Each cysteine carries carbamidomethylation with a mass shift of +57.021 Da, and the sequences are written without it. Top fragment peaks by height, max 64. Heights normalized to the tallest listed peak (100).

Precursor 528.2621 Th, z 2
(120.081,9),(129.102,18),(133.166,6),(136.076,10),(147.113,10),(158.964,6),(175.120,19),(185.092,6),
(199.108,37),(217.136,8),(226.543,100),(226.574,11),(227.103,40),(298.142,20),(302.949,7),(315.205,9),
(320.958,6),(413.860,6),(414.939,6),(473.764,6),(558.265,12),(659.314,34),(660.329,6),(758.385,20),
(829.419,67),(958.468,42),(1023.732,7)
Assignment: PEAVTGYYR (confident, 99%)
Mods: none
Calculated monoisotopic mass: 1054.5084 Da
Matched intensity: 57%
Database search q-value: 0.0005
Order taken from the database: G6-Y8
Interpreted peaks: 136.076 Imm-Y; 175.120 y1; 199.108 a2; 227.103 b2; 298.142 b3; 558.265 y4; 659.314 y5; 758.385 y6; 829.419 y7; 958.468 y8

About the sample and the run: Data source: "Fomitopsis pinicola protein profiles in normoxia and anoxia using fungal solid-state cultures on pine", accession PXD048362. Derived from Fomitopsis pinicola. The sample was digested using trypsin. The instrument was Orbitrap Exploris 480.